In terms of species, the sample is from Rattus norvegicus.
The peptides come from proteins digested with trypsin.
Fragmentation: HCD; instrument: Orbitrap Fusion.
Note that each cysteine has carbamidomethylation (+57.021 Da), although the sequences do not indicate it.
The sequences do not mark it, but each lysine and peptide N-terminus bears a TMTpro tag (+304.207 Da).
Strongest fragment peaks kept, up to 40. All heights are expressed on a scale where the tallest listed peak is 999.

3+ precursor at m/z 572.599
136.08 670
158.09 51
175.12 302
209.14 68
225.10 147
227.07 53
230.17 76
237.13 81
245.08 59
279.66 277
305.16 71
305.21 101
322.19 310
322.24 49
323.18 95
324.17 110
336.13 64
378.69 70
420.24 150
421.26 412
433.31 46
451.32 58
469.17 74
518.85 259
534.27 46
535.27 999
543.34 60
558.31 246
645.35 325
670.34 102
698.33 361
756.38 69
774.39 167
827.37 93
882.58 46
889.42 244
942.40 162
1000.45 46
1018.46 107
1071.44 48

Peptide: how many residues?
A total of 11 residues.

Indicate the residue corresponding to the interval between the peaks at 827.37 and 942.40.
For a gap of 115.03, the match is aspartate (D), with residue mass 115.03.

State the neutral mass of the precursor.
1714.775 Da, calculated as (m/z − 1.00728) × 3.

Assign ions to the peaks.
136.08 immonium Y | 158.09 y1-NH3 | 175.12 y1 | 209.14 int(HV-CO) | 225.10 int(SH) | 227.07 int(ED-H2O) | 237.13 int(HV) | 245.08 int(ED) | 279.66 y4++ | 305.16 y2-NH3 | 305.21 intact tag | 322.19 y2 | 323.18 y5++ | 324.17 int(SHV) | 378.69 y6-H2O++ | 420.24 b1 | 421.26 y3 | 469.17 int(DESH) | 535.27 b2 | 558.31 y4 | 645.35 y5 | 670.34 a3 | 698.33 b3 | 756.38 y6-H2O | 774.39 y6 | 827.37 b4 | 889.42 y7 | 942.40 b5 | 1000.45 y8-H2O | 1018.46 y8 | 1071.44 b6

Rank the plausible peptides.
DDYEDESHVFR - 99%

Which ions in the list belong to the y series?
y1, y2, y3, y4, y5, y6, y7 and y8.

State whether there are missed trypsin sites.
No site was missed.